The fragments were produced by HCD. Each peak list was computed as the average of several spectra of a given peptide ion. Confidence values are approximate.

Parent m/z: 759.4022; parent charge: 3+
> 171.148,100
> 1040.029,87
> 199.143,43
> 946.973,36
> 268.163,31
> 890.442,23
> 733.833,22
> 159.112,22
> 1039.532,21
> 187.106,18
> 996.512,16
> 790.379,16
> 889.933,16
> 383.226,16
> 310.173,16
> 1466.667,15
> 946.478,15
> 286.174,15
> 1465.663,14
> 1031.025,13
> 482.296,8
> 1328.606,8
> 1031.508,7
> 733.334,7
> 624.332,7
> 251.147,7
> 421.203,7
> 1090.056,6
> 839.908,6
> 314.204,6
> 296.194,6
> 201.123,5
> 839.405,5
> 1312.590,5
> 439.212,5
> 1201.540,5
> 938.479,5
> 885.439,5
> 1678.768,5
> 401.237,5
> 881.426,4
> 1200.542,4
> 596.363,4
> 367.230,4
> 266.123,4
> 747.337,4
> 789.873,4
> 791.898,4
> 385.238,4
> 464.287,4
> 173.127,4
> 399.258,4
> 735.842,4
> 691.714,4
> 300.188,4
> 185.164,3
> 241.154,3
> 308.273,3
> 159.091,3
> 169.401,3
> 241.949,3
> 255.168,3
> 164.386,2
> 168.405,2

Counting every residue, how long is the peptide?
19 residues in total.

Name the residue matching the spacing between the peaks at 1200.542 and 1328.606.
It works out to 128.064, which fits glutamine (Q) (residue mass 128.059).

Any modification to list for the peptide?
Yes, it bears oxidation on W12, oxidation on K16 and oxidation on K19.

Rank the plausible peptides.
VVSVLTVLHQDW(ox)LNGK(ox)EYK(ox)
Confidence in the match: highly likely, 85%
Other candidates: VVSVLTVLH(ox)QDWLNGK(ox)EYK(ox) - less likely, 10%
Same sequence; the site is what is uncertain.

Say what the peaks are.
imm. W 159.091 | internal-VS-CO 159.112 | a2 171.148 | internal-TV-CO 173.127 | internal-VS 187.106 | b2 199.143 | internal-TV 201.123 | internal-LH 251.147 | internal-HQ 266.123 | b3-H2O 268.163 | b3 286.174 | internal-VLT-H2O 296.194 | internal-SVL 300.188 | internal-VLT 314.204 | b4-H2O 367.230 | b4 385.238 | internal-VSVL 399.258 | internal-SVLT 401.237 | y11 2+ 733.334 | y12 2+ 789.873 | y13 2+ 839.405 | y13 2+ isotope 839.908 | y14-NH3 2+ 881.426 | y14 2+ 889.933 | y14 2+ isotope 890.442 | y15 2+ 946.478 | y17-NH3 2+ 1031.025 | y17 2+ 1039.532 | y9 1200.542 | y9 isotope 1201.540 | y10 1328.606 | y11 1465.663 | y11 isotope 1466.667

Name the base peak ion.
The peak at m/z 171.148 is a2: the first 2 residues (VV), charge 1+, minus CO.

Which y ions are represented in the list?
y9, y10, y11, y12, y13, y14, y15 and y17.